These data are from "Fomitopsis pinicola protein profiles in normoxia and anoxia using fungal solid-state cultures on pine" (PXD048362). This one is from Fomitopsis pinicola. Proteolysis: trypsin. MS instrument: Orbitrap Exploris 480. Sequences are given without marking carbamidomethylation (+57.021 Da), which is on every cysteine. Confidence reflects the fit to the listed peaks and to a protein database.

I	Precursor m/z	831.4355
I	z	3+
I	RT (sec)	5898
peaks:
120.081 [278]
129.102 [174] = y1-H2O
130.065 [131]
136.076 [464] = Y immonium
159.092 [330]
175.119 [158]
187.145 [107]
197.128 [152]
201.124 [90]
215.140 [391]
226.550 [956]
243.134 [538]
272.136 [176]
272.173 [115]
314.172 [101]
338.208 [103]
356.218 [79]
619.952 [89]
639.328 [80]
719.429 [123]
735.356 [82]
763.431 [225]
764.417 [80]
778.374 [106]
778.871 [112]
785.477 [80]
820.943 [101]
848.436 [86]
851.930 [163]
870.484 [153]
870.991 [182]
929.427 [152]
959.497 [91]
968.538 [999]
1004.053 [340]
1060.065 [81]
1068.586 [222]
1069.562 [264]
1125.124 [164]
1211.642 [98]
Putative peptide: LGKPNEMADIVLLLASNGYMTNK
Reliability: toss-up
Could also be: APPSLRPPCAQRSSSLRSPSSPR at M+1 (long shot)
Measured neutral mass: 2491.285 Da